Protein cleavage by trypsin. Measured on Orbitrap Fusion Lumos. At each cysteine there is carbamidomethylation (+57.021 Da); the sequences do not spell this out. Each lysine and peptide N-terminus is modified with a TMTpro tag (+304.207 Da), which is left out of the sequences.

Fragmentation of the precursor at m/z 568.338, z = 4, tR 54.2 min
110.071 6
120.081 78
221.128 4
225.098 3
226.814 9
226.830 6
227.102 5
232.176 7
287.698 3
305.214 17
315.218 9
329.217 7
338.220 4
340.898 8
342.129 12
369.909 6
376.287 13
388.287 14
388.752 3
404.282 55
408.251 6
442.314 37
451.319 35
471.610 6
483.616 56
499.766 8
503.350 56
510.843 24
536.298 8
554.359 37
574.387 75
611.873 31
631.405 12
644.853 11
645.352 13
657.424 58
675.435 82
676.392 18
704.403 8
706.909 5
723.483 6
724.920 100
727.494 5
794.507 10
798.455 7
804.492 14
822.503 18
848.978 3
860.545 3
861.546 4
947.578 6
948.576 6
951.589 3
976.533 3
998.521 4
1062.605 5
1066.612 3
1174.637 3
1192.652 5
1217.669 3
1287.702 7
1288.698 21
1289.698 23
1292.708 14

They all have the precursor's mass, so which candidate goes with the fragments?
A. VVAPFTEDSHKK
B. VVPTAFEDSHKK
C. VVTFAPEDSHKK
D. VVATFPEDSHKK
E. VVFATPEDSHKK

Option: D; peptide: VVATFPEDSHKK. b and y ions that find a matching peak: 13 for A, 11 for B, 14 for C, 18 for D and 14 for E.

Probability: 0.99
Peak annotations: 110.071 imm(H), 120.081 imm(F), 225.098 internal SH, 227.102 internal PE, 305.214 intact tag, 340.898 y3³⁺, 342.129 internal PED, 369.909 y4³⁺, 376.287 a1, 404.282 b1, 408.251 y5³⁺, 442.314 y2²⁺, 451.319 y1, 483.616 y7³⁺, 503.350 b2, 510.843 y3²⁺, 554.359 y4²⁺, 574.387 b3, 611.873 y5²⁺, 657.424 b4-H2O, 675.435 b4, 676.392 y6²⁺, 724.920 y7²⁺, 794.507 a5, 798.455 y8²⁺, 804.492 b5-H2O, 822.503 b5, 848.978 y9²⁺, 998.521 internal PEDSHK